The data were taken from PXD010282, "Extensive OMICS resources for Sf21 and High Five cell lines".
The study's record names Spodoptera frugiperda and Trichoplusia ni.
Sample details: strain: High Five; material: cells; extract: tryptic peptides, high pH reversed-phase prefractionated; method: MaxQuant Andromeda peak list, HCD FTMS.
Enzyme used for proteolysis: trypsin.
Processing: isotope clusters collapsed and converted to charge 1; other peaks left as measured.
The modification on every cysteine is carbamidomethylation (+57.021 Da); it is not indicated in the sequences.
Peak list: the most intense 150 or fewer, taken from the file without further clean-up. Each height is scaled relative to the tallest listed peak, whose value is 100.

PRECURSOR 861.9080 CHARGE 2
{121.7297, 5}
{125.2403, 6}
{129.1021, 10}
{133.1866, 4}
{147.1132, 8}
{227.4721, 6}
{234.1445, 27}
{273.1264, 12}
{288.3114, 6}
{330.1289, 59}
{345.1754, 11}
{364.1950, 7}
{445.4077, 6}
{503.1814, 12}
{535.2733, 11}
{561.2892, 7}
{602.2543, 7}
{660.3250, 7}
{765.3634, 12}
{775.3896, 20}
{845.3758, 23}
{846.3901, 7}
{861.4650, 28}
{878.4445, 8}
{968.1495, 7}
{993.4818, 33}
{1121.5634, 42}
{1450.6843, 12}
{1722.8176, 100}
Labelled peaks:
- y1 +K, 147.1132
- y2 +S, 234.1445
- y5 +TAE, 535.2733
- y7 +TE, 765.3634
- y8 +I, 878.4445
- y9 +D, 993.4818
- y10 +K, 1121.5634
- y10++, 561.2892
- y13 +DDV, 1450.6843
- y14++ +V, 775.3896
- b2 +[Acetyl]-MV, 273.1264
- b4 +DD, 503.1814
- b5 +V, 602.2543
- b7 +KD, 845.3758
- y1-H2O, 129.1021
- y3-H2O, 345.1754
- precursor, 1722.8176
- int. VDD, 330.1289
Putative peptide: [Acetyl]-MVDDVKDITETAESK, 99%
PTMs: acetylation on the N-terminus | Error: -0.9 ppm | Precursor neutral mass: 1721.801 Da